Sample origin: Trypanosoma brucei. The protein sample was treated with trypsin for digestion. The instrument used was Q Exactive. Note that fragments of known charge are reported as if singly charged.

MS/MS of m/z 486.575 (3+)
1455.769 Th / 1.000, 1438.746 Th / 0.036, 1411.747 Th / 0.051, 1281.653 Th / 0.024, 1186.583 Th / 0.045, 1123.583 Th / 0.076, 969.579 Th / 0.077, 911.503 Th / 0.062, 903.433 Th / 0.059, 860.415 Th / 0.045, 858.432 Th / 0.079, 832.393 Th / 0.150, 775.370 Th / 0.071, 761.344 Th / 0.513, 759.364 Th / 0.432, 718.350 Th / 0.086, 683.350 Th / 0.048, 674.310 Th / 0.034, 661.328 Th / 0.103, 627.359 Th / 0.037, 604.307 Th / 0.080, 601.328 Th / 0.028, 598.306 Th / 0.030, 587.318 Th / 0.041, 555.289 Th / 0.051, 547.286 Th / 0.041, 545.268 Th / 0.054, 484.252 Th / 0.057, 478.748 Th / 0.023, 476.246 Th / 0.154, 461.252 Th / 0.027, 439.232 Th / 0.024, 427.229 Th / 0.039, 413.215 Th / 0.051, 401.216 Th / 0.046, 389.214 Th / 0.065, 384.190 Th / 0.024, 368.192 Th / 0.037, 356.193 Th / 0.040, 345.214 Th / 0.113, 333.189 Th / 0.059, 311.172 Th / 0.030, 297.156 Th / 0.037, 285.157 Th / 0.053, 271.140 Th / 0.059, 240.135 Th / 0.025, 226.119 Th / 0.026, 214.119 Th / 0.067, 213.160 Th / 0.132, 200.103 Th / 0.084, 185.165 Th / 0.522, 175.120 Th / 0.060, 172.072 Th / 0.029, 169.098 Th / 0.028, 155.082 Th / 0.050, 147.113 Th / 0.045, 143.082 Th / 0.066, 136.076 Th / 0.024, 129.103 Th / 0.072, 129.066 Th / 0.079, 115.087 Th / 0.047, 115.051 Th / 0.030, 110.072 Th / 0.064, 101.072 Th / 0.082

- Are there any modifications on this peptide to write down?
  None to report.

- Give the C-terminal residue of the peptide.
  Lysine, K.

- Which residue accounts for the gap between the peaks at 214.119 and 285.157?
  Difference 71.038, in line with alanine (A) (residue mass 71.037).

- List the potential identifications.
  AAAAAAAAGGGGGGASGGQK
Chance of being right: 0.95
Close rivals: AAAAAAAGAGGGGGASGGQK, probability 0.05

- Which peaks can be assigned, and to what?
  147.113: y1 +K; 389.214: y4 +GGQ; 476.246: y5 +S; 547.286: y6 +A; 604.307: y7 +G; 661.328: y8 +G; 718.350: y9 +G; 775.370: y10 +G; 832.393: y11 +G; 143.082: b2 +AA; 214.119: b3 +A; 285.157: b4 +A; 356.193: b5 +A; 427.229: b6 +A; 683.350: b10; 129.103: y1-H2O; 115.087: a2; 101.072: immonium Q

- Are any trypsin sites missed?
  Missed sites: 0.